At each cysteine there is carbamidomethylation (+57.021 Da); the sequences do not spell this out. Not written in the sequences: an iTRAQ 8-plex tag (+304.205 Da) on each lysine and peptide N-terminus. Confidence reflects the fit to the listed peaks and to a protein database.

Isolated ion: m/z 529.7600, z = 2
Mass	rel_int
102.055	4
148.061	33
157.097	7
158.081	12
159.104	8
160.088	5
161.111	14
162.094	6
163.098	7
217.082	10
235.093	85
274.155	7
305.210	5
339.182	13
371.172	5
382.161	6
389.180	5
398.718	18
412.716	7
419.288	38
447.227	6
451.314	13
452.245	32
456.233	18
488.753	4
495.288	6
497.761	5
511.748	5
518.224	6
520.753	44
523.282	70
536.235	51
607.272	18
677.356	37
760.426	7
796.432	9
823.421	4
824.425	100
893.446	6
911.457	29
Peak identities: 102.06 [imm. E] | 148.06 [y1] | 217.08 [y2-H2O] | 235.09 [y2] | 305.21 [cleaved tag] | 382.16 [y3] | 389.18 [PGFS internal] | 452.25 [b1] | 495.29 [a2] | 497.76 [parent-CH4SO(2+)] | 518.22 [y5-H2O] | 520.75 [parent-H2O(2+)] | 523.28 [b2] | 536.24 [y5] | 607.27 [y6] | 677.36 [b4] | 760.43 [b5-CH4SO] | 796.43 [a5] | 824.43 [b5] | 893.45 [b6-H2O] | 911.46 [b6]
Peptide call: M[Oxidation]APGFSE - 0.98
PTMs: oxidation on M1 | Molecular formula: C39[13C]7H71N10[15N]O15S | Calculated mass: 1057.5057 Da | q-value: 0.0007 | Protein: ADF-H domain-containing protein (PHATRDRAFT_33077, B7FTG3) | Organism: Phaeodactylum tricornutum | Precursor neutral mass: 1057.505 Da | Order not shown by the fragments: P3-G4

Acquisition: The material is from Phaeodactylum tricornutum. The digest was prepared with trypsin. Acquisition instrument: LTQ Orbitrap Velos.